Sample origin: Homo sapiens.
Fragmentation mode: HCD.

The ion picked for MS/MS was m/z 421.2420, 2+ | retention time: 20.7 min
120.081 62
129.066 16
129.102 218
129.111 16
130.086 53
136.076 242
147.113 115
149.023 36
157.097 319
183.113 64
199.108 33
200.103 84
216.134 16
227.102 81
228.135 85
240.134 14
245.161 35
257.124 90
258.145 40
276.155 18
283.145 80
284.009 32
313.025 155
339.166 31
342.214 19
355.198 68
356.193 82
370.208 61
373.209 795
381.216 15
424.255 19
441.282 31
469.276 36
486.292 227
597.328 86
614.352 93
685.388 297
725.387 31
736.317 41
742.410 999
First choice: VGAQIPEK
Estimated confidence: almost certain, 99%
Modifications: none
Elemental formula: C37H64N10O12
Theoretical neutral mass: 840.4705 Da
Mass error: -1.3 ppm
Intensity explained: 83%
Residues the ladder does not order: none
Assignments:
- 742.410: y7
- 373.209: y3
- 157.097: b2
- 685.388: y6
- 486.292: y4
- 129.102: a2
- 147.113: y1
- 614.352: y5
- 257.124: int. GAQ
- 597.328: y5-NH3
- 228.135: b3
- 200.103: int. AQ
- 356.193: b4
- 227.102: int. PE
- 355.198: y3-H2O
- 370.208: int. GAQI
- 130.086: y1-NH3
- 258.145: y2-H2O
- 469.276: b5
- 199.108: int. PE-CO
- 339.166: b4-NH3
- 725.387: y7-NH3
- 441.282: a5
- 276.155: y2
- 129.066: int. GA